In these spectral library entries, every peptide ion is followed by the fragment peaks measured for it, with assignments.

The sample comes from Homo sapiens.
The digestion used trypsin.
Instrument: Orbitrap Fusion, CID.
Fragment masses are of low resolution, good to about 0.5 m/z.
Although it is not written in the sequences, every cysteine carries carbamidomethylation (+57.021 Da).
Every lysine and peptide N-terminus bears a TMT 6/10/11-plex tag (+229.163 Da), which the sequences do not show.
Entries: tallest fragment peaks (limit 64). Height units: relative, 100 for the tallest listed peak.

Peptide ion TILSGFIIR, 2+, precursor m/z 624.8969
230.14 / 17
271.08 / 11
331.21 / 28 [b1]
376.23 / 19
433.21 / 12
444.28 / 20 [b2]
490.43 / 11
491.29 / 15
524.28 / 10
551.62 / 13
557.39 / 26 [b3]
563.61 / 11
595.23 / 17
598.39 / 15
602.91 / 28
603.73 / 36
605.23 / 21
607.21 / 28
610.05 / 24
611.12 / 9
611.86 / 9
613.15 / 17
614.09 / 16
615.90 / 100 [prec-H2O^2]
617.34 / 11
618.28 / 10
618.98 / 48
630.24 / 11
636.13 / 11
639.83 / 14
644.40 / 17 [b4]
648.60 / 11
663.57 / 16
674.38 / 12 [y6-H2O]
686.45 / 12
691.73 / 17
692.37 / 42 [y6]
701.45 / 20 [b5]
711.52 / 10
714.43 / 9
720.65 / 16
739.90 / 9
749.08 / 20
749.97 / 10
765.65 / 18
775.32 / 10
792.65 / 9
796.66 / 10
801.13 / 17
805.58 / 40 [y7]
848.52 / 48 [b6]
849.37 / 12 [b6+i]
859.47 / 9
892.66 / 11
918.61 / 46 [y8]
961.69 / 70 [b7]
962.52 / 11 [b7+i]
1019.68 / 33
1074.79 / 60 [b8]
1091.76 / 63
1092.72 / 27
1093.75 / 25
1094.72 / 29
1102.85 / 16
Certainty: secure